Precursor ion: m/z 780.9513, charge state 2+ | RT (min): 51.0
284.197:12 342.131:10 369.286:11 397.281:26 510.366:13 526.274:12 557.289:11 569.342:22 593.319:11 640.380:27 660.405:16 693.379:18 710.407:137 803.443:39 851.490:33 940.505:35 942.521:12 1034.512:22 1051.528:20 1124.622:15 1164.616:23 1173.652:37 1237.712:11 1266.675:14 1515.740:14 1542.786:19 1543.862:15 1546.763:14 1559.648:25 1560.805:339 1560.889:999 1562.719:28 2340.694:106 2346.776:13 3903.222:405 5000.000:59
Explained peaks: parent 1560.889 | y6 710.407 | b8 851.490 | b4 397.281 | y10 1164.616 | y9-NH3 1034.512 | y9 1051.528 | y6-NH3 693.379 | b5 510.366 | y9²⁺ 526.274 | b3 284.197 | a4 369.286
Best candidate: LGILLPEDPARPNR
Est. probability: 0.90
Modifications: none
Chemical formula: C69H117N21O20
Mass error: +6.2 ppm
Bonds covered: 4 of 13
Neutral mass: 1559.888 Da
Residues whose order the peaks leave open: L1-I3, P6-D8, P9-R14

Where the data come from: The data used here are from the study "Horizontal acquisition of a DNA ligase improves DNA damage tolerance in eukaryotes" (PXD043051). Sample organism: Adineta vaga. Peptides were generated by digestion with trypsin. Note that the instrument was timsTOF Pro.